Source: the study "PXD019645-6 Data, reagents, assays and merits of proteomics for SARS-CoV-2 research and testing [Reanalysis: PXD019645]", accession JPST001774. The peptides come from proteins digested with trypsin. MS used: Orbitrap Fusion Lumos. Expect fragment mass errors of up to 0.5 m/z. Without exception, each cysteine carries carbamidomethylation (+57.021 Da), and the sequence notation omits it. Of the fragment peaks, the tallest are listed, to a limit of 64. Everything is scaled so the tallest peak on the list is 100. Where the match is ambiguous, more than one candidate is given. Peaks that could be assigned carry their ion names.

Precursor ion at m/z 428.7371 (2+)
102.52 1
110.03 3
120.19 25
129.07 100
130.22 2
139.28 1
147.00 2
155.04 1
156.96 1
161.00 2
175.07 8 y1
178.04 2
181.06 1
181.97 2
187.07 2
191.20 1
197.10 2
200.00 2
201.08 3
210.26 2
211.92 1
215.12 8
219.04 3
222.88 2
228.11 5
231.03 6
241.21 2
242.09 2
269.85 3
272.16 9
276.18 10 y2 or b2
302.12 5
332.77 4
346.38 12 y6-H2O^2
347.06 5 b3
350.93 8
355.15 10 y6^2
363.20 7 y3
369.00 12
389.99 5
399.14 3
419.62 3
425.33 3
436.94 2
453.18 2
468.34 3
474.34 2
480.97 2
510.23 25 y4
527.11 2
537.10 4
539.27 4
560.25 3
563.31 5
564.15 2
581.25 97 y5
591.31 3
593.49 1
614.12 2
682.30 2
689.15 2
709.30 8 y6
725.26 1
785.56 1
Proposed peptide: FKAFSTR (99%)
PTMs: none
Chemical formula: C40H61N11O10
Theoretical neutral mass: 855.4603 Da
Error: -0.7 ppm
Cleavages seen: 5 of 6
Precursor neutral mass: 855.460 Da
Order not shown by the fragments: S5-T6